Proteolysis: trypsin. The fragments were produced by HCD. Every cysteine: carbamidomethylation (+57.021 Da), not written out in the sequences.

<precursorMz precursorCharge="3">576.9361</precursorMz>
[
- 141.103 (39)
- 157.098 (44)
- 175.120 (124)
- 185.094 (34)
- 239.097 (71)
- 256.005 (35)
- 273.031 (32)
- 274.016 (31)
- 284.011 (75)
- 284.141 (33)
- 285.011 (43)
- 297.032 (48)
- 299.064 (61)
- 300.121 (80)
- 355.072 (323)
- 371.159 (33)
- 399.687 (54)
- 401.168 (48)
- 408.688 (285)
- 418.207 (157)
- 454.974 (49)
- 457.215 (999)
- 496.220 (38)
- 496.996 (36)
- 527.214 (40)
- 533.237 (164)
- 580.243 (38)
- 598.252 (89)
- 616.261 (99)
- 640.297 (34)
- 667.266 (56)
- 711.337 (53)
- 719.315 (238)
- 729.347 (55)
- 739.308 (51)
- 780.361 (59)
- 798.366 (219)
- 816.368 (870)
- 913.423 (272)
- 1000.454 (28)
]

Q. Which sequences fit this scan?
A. {"APSDTGSLSPPWDQDR": "99%"}

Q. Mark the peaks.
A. 141.103: a2 | 157.098: internal PS-CO | 175.120: y1 | 185.094: internal PS | 284.141: internal PW | 300.121: internal PSD | 371.159: b4 | 399.687: y6-H2O 2+ | 401.168: internal PSDT | 408.688: y6 2+ | 418.207: y3 | 457.215: y7 2+ | 496.220: internal PPWD | 533.237: y4 | 598.252: b7-H2O | 616.261: b7 | 711.337: b8-H2O | 719.315: y5 | 729.347: b8 | 739.308: internal PPWDQD | 798.366: b9-H2O | 1000.454: y8

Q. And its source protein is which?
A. Melanoma inhibitory activity protein 2 (MIA2, Q96PC5), residues 1196 to 1211.

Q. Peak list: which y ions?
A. y1, y3, y4, y5, y6, y7 and y8.

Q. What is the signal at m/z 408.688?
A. The peak at m/z 408.688 belongs to y6 2+, i.e. the last 6 residues (PWDQDR), charge 2+.

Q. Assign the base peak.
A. The peak at m/z 457.215 belongs to y7 2+, i.e. the last 7 residues (PPWDQDR), charge 2+.